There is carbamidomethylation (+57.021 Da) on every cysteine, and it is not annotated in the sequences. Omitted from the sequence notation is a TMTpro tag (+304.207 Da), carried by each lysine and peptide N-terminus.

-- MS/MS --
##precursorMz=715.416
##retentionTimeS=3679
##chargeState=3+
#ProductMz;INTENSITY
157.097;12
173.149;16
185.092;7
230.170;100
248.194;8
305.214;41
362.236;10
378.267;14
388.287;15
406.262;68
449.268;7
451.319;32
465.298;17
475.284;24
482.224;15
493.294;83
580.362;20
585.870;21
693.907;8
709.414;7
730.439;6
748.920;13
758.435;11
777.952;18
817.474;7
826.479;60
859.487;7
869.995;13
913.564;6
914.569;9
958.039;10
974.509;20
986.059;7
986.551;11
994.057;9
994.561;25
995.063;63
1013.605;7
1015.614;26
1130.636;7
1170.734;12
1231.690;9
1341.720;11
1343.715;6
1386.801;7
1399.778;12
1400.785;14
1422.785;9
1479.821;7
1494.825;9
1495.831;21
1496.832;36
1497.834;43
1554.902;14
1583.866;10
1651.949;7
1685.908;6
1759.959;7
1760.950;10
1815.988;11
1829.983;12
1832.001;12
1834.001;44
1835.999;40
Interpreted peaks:
y1 +K 451.32
y2 +E 580.36
y5 +TGK 1170.73
y5++ 585.87
y7 +TD 1386.80
y7++ 693.91
y9 +PA 1554.90
y9++ 777.95
y10 +P 1651.95
y10++ 826.48
y11++ +S 870.00
b1 +T 406.26
b2 +S 493.29
b5 +PPA 758.44
b6 +T 859.49
b7 +D 974.51
y10-H2O++ 817.47
b2-H2O 475.28
a1 378.27
a2 465.30
a5 730.44
precursor-H2O+++ 709.41
int. PPATD 482.22
tag ion 305.21
Peptide: TSPPATDTGKEK, 99%
Elemental formula: C75[13C]21H161N17[15N]6O30 | Monoisotopic mass: 2143.2306 Da | Intensity explained: 43% | Bond coverage: 8 of 11 | Protein match: Unconventional myosin-XVIIIb (MYO18B, Q8IUG5) | Residues: 180-191 | Precursor neutral mass: 2143.226 Da

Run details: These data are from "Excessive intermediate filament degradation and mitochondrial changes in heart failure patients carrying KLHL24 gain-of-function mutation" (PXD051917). The specimen is from Homo sapiens. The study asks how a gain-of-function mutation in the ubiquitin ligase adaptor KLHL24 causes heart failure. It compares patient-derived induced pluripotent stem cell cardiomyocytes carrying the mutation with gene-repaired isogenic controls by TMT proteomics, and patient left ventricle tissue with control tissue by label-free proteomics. The protein sample was treated with trypsin for digestion. Fragmentation: HCD; instrument: Orbitrap Exploris 480.